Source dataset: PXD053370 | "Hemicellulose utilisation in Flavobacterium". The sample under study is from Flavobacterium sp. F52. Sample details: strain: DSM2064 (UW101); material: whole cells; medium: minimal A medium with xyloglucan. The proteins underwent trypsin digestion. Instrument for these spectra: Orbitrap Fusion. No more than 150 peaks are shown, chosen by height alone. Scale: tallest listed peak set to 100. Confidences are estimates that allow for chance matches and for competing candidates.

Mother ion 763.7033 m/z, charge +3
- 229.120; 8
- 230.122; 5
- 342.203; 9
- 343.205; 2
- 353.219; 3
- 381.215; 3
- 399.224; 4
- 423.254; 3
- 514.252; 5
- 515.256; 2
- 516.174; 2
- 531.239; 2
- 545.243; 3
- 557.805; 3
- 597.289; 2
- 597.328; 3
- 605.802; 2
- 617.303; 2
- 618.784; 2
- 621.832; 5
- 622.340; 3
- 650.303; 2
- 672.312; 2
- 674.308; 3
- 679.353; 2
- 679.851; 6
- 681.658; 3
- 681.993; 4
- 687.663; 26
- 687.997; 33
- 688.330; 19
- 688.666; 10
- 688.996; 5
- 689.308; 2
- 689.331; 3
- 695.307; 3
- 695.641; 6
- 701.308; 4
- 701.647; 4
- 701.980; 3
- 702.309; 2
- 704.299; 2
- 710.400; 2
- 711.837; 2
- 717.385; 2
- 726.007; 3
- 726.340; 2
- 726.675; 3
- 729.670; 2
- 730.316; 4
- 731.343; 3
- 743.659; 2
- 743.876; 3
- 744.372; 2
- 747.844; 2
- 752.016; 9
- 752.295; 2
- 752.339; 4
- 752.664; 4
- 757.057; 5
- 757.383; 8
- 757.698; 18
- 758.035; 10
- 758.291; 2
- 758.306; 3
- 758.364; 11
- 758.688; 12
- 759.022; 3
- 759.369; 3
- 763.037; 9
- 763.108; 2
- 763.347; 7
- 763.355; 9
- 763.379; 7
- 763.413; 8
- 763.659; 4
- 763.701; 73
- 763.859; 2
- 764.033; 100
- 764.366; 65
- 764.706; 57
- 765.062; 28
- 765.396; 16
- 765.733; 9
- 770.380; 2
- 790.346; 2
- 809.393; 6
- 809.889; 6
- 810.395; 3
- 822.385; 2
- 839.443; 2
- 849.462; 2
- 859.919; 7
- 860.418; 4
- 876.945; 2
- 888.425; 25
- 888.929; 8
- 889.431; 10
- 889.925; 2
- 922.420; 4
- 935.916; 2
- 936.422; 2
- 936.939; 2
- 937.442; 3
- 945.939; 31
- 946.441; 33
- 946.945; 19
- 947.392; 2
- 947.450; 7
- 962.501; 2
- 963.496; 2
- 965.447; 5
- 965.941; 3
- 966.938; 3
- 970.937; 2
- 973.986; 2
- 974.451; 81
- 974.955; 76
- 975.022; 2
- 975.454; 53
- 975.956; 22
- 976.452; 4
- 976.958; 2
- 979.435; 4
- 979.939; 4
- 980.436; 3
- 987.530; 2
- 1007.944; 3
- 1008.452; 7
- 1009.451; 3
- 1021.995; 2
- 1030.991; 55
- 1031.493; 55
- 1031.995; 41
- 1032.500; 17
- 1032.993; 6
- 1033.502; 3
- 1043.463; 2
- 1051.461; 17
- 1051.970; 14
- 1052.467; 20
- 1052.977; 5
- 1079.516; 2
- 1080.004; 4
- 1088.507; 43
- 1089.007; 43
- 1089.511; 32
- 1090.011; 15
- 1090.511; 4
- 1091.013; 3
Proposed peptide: IDLGN[Deamidated]GTMEDQKFELSSIYK [99%]
Molecular formula: C100H157N23O36S; Theoretical neutral mass: 2288.0882 Da; Backbone bonds with an ion: 15 of 19; Order not shown by the fragments: K12-F13, I18-K20
Ion assignments:
y3 +IYK 423.25
y5 +SS 597.33
y6 +L 710.40
y7 +E 839.44
y9^2+ +KF 557.81
y10^2+ +Q 621.83
y11^2+ +D 679.35
y12^2+ +E 743.88
y13^2+ +M 809.39
y14^2+ +T 859.92
y15^2+ +G 888.43
y16^2+ +N[Deamidated] 945.94
y17^2+ +G 974.45
y18^2+ +L 1030.99
y18^3+ 687.66
y19^2+ +D 1088.51
y19^3+ 726.01
b2 +ID 229.12
b3 +L 342.20
b4 +G 399.22
b5 +N[Deamidated] 514.25
b7 +GT 672.31
b14^2+ 790.35
y16-H2O^2+ 936.94
y16-NH3^2+ 937.44
y17-H2O^2+ 965.45
y18-H2O^2+ 1022.00
y19-H2O^2+ 1079.52
y19-NH3^2+ 1080.00
b4-H2O 381.22
p-H2O^3+ 757.70
p^3+ 763.70
b3 isotope 343.21
b5 isotope 515.26
y18^3+ isotope 688.00
y18^3+ 2nd isotope 688.33
y18^3+ 3rd isotope 688.67
y19^3+ isotope 726.34
y19^3+ 2nd isotope 726.68
y12^2+ isotope 744.37
p-H2O^3+ isotope 758.04
p-H2O^3+ 2nd isotope 758.36
p^3+ isotope 764.03
p^3+ 2nd isotope 764.37
p^3+ 3rd isotope 764.71
y13^2+ isotope 809.89
y13^2+ 2nd isotope 810.40
y14^2+ isotope 860.42
y15^2+ isotope 888.93
y15^2+ 2nd isotope 889.43
y15^2+ 3rd isotope 889.93
y16^2+ isotope 946.44
y16^2+ 2nd isotope 946.95
y16^2+ 3rd isotope 947.45
y17-H2O^2+ isotope 965.94
y17^2+ isotope 974.96
y17^2+ 2nd isotope 975.45
y17^2+ 3rd isotope 975.96
y18^2+ isotope 1031.49
y18^2+ 2nd isotope 1032.00
y18^2+ 3rd isotope 1032.50
y19^2+ isotope 1089.01
y19^2+ 2nd isotope 1089.51
y19^2+ 3rd isotope 1090.01